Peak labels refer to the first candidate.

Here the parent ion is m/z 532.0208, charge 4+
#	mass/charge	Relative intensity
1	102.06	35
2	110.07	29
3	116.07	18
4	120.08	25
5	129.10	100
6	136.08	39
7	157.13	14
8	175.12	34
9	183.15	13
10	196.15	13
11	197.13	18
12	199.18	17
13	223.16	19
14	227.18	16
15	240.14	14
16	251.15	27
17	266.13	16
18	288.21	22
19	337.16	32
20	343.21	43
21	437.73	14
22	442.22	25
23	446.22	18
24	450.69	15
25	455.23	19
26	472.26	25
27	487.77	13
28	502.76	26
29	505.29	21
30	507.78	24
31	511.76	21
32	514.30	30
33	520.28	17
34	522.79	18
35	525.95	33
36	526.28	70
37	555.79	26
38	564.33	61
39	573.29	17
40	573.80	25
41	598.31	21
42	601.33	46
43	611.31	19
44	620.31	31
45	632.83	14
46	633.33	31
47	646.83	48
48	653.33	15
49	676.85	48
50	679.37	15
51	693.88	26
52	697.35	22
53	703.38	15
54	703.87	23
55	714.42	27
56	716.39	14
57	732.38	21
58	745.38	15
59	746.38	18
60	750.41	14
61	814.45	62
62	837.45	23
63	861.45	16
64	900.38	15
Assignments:
- 175.12: y1 +R
- 343.21: y3 +PA
- 472.26: y4 +E
- 732.38: y6 +PY
- 745.38: y12++
- 455.23: b8++
- 511.76: b9++ +L
- 632.83: b11++ +IE
- 697.35: b12++ +E
- 446.22: b8-H2O++
- 502.76: b9-H2O++
- 102.06: E immonium
- 110.07: H immonium
- 136.08: Y immonium
Suggested sequence: SARPSHWSLIEEPYEPAR [highly likely, 90%]
Modifications: none | Formula: C95H141N27O29 | Precursor error: +7.2 ppm | Source protein: Adenosylcobinamide kinase (DEACI_2454, A0A8S0Y384) | Protein positions: 52-69 | Order not shown by the fragments: S1-H6, W7-S8, I10-E11, P13-Y14, P16-A17

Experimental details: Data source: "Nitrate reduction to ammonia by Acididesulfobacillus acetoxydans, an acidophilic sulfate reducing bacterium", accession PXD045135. Sample origin: Acididesulfobacillus acetoxydans. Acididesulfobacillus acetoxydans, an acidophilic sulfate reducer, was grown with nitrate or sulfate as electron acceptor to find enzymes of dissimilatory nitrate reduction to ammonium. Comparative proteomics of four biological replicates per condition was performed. Sample details: strain: DSM 29876; material: cells; medium: anoxic basal medium with glycerol and yeast extract; time: mid-exponential phase; treatment: nitrate as electron acceptor (20 mM nitrate). The protease used was trypsin. Peptides were fragmented with HCD and the spectra were recorded on Orbitrap Exploris 480.